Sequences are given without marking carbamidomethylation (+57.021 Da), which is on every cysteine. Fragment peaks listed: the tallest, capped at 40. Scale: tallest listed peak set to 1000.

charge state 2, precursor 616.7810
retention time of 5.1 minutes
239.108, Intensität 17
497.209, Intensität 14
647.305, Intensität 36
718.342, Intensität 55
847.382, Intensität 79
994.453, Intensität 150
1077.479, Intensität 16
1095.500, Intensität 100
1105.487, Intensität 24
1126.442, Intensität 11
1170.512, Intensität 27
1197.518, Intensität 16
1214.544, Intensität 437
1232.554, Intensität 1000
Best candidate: HTFEASNAAER (confident, 99%)
Modified residues: none | Chemical formula: C51H77N17O19 | Calculated monoisotopic mass: 1231.5582 Da | Precursor error: -8.7 ppm | Matched intensity: 74% | Backbone bonds with an ion: 5 of 10 | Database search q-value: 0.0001 | From protein: PH domain-containing protein (PDIGIT_LOCUS1095, A0A9W4U303) | Taxon: Periconia digitata | Order not shown by the fragments: S6-R11
Fragment annotation:
- b2, 239.108
- b4-H2O, 497.209
- y6, 647.305
- y7, 718.342
- y8, 847.382
- y9, 994.453
- y10-H2O, 1077.479
- y10, 1095.500
- parent, 1232.554

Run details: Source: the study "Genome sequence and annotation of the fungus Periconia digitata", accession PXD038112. Sample: Periconia digitata. Sample details: strain: Y3 (CNCM I-4278); material: mycelium. Proteolysis was carried out with trypsin. Acquired on timsTOF Pro.